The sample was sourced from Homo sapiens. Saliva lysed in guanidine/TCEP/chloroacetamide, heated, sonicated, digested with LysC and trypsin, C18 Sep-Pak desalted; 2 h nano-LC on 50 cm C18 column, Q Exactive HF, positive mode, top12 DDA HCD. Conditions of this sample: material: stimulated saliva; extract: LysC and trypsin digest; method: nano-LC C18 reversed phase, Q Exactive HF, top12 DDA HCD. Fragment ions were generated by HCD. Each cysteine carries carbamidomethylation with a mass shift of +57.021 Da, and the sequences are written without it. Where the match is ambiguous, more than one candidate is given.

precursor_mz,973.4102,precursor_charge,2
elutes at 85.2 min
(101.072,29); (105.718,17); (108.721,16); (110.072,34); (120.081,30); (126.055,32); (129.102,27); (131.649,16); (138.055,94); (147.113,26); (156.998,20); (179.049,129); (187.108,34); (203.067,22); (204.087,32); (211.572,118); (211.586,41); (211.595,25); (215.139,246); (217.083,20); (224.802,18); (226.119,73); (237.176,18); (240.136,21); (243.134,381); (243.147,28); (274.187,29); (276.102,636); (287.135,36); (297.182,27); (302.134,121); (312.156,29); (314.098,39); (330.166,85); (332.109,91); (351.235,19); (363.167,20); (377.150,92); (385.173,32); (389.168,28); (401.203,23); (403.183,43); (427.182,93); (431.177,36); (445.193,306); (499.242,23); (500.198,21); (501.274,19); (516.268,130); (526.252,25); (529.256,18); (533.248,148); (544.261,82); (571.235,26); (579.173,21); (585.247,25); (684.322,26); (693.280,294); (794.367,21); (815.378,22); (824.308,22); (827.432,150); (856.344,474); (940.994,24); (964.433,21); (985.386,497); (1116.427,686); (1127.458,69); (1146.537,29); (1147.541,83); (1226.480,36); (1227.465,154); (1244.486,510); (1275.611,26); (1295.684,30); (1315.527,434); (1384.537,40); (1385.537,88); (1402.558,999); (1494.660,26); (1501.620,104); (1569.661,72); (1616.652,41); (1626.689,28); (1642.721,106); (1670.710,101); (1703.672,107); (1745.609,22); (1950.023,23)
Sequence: LESDVSAQMEYCRTPC (confidence 99%)
Modifications: only the fixed ones
Bonds covered: 14 of 15
Taxon: Homo sapiens
Precursor neutral mass: 1944.806 Da
Residues whose order the peaks leave open: L1-E2
Peak assignments: 101.072: Imm-Q, 179.049: y1, 187.108: internal VS, 203.067: internal SD, 215.139: a2, 217.083: internal ES, 243.134: b2, 276.102: y2, 287.135: internal SAQ, 302.134: internal SDV, 312.156: b3-H2O, 314.098: internal ESD-H2O, 330.166: b3, 332.109: internal ESD, 377.150: y3, 389.168: internal SDVS, 427.182: b4-H2O, 431.177: internal ESDV, 445.193: b4, 516.268: a5, 526.252: b5-H2O, 533.248: y4, 544.261: b5, 684.322: b7-H2O, 693.280: y5, 856.344: y6, 985.386: y7, 1116.427: y8, 1226.480: y9-H2O, 1227.465: y9-NH3, 1244.486: y9, 1315.527: y10, 1384.537: y11-H2O, 1385.537: y11-NH3, 1402.558: y11, 1501.620: y12, 1569.661: b13, 1616.652: y13, 1642.721: a14, 1670.710: b14, 1703.672: y14